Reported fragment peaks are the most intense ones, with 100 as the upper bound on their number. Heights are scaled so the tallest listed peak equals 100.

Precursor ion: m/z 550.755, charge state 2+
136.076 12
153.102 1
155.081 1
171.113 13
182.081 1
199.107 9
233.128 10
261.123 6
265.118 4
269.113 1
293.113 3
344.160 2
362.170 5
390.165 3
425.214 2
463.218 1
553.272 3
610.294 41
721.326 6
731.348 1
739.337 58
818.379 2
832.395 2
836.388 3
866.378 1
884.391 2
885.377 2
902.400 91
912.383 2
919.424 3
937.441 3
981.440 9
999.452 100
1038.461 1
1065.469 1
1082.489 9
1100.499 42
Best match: TPYEGQRSY - 99%
PTMs: none
Chemical formula: C48H69N13O17
Explained intensity: 94%
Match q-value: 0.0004
Protein: Regulator of nonsense transcripts 1 (UPF1, Q92900)
Location: 805-813
Observed mass: 1099.495 Da
Residues whose order the peaks leave open: none
Peak assignments:
136.076	imm(Y)
171.113	a2
182.081	y1
199.107	b2
233.128	internal-PY-CO
261.123	internal-PY
265.118	internal-YE-CO
269.113	y2
293.113	internal-YE
344.160	b3-H2O
362.170	b3
390.165	internal-PYE
425.214	y3
553.272	y4
610.294	y5
721.326	y6-H2O
731.348	internal-PYEGQR
739.337	y6
832.395	b7
884.391	y7-H2O
885.377	y7-NH3
902.400	y7
919.424	b8
981.440	y8-H2O
999.452	y8
1100.499	parent

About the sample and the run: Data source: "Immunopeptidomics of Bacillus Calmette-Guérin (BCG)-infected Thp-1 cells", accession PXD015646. Recorded for this sample: organism: Homo sapiens infected with Mycobacterium bovis BCG; strain: THP-1; material: macrophage-like cells (PMA-differentiated); treatment: infection with BCG-GFP; extract: HLA class I-bound peptides (W6/32 immunoprecipitation); fraction: pooled odd HPLC fractions. Enzyme: none (no digestion step). Which instrument? Orbitrap Fusion Lumos.